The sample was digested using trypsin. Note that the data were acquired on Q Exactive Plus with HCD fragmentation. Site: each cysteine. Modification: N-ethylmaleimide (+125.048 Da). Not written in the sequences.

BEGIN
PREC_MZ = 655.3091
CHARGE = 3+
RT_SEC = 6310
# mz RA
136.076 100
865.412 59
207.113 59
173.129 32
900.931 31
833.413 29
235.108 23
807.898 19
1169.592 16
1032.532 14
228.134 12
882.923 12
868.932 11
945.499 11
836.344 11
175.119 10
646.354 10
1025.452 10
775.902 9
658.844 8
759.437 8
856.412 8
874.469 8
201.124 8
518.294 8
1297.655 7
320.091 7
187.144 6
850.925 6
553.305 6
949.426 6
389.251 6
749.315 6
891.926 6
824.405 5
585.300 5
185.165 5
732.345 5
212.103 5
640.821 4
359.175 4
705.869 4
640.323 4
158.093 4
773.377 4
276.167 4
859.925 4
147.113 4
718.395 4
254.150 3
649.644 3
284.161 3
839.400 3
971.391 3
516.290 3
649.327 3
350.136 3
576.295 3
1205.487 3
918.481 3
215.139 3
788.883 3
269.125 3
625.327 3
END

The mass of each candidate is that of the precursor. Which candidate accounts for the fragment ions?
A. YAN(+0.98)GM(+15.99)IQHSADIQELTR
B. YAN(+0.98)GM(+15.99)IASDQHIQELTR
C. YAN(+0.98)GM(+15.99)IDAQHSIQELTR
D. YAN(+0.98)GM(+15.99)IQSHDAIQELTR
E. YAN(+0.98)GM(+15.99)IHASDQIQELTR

Answer A: YAN(+0.98)GM(+15.99)IQHSADIQELTR.

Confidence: 0.99
Ion assignments:
136.076: Imm-Y
158.093: y1-NH3+
175.119: y1+
187.144: internal-LT-CO
207.113: a2+
215.139: internal-LT
235.108: b2+
276.167: y2+
320.091: internal-N(+0.98)GM(+15.99)
350.136: b3+
389.251: y3+
518.294: y4+
576.295: y10-H2O++
585.300: y10++
640.323: y11-H2O++
640.821: y11-NH3++
646.354: y5+
649.327: y11++
705.869: y12++
759.437: y6+
775.902: y14-CH4SO++
807.898: y14++
833.413: y15-CH4SO++
856.412: y15-H2O++
865.412: y15++
868.932: y16-CH4SO++
874.469: y7+
891.926: y16-H2O++
900.931: y16++
945.499: y8+
1032.532: y9+
1169.592: y10+
1205.487: b11+
1297.655: y11+